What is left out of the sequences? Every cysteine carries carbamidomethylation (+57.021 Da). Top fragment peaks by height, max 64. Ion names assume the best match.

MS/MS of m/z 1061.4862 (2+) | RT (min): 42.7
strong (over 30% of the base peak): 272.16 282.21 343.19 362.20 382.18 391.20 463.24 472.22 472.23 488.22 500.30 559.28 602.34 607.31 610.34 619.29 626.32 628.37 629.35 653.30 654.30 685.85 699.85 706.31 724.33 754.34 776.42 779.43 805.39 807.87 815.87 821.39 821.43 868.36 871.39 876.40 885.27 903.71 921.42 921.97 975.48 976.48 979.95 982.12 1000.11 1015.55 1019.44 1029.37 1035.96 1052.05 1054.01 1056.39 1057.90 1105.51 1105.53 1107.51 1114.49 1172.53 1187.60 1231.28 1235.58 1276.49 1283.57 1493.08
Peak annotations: 382.18 -> y3 +ESF | 653.30 -> y6 +GDV | 724.33 -> y7 +A | 871.39 -> y8 +F | 1276.49 -> y11 +EEF | 500.30 -> b5 | 628.37 -> b6 +Q | 975.48 -> b9 +FAE | 282.21 -> b3-18 | 610.34 -> b6-18 | 272.16 -> a3 | 976.48 -> b9 M+1
Assignment: ISVAEQFAEEFFAGDVESF, 90%
Mods: none | Elemental formula: C98H136N20O33 | Monoisotopic mass: 2120.9579 Da | Precursor mass error: -0.0 ppm | Measured neutral mass: 2120.958 Da | Stretches of unproven order: I1-E5, F7-A8, E10-F11, G14-V16, E17-F19

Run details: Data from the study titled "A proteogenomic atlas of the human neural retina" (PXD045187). Derived from Homo sapiens. Proteogenomic atlas of the healthy human neural retina, combining long-read RNA sequencing, whole-genome sequencing and shotgun proteomics to find novel transcript and protein isoforms. Neural retina from three donors without visual impairment was digested with several proteases to maximise coverage and searched against a custom database of predicted novel open reading frames. Recorded for this sample: material: neural retina; clinical group: healthy (no visual impairment). Proteolytic enzyme: chymotrypsin. What were the spectra measured on? timsTOF Pro 2. Fragment m/z values are accurate only to about 0.5.